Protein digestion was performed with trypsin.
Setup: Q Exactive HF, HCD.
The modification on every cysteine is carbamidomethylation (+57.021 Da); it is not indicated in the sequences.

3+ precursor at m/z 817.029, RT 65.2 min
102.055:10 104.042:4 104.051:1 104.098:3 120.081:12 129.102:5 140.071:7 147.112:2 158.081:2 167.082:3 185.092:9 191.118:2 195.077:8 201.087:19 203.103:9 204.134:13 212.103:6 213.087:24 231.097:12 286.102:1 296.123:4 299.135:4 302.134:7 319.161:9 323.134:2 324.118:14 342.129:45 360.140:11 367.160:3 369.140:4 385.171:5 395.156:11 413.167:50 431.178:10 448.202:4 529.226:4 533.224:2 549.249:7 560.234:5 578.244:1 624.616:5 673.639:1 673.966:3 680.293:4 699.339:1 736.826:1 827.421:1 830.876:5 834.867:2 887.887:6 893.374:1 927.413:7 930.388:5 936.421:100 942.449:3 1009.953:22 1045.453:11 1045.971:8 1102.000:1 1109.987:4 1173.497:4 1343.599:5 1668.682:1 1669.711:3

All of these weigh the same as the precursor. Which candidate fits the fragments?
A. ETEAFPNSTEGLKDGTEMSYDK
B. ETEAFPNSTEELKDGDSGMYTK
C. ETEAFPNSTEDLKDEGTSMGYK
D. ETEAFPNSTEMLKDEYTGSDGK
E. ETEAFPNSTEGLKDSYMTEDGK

The peptide is ETEAFPNSTEGLKDSYMTEDGK (E). Count of matched b and y ions: 15 for A, 13 for B, 13 for C, 15 for D and 20 for E.

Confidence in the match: 99%
Ions assigned:
102.06  a1
104.05  imm. M
120.08  imm. F
129.10  y1-H2O
147.11  y1
201.09  int(EA)
203.10  a2
204.13  y2
212.10  int(PN)
213.09  b2-H2O
231.10  b2
299.14  int(PNS)
302.13  y3-NH3
319.16  y3
342.13  b3-H2O
360.14  b3
413.17  b4-H2O
431.18  b4
448.20  y4
529.23  int(PNSTE)
549.25  y5
560.23  b5-H2O
578.24  b5
680.29  y6
736.83  y13++
830.88  y15++
887.89  y16++
927.41  y17-H2O++
930.39  y8
936.42  y17++
1009.95  y18++
1045.45  y19++
1109.99  y20++
1173.50  y10
1343.60  y12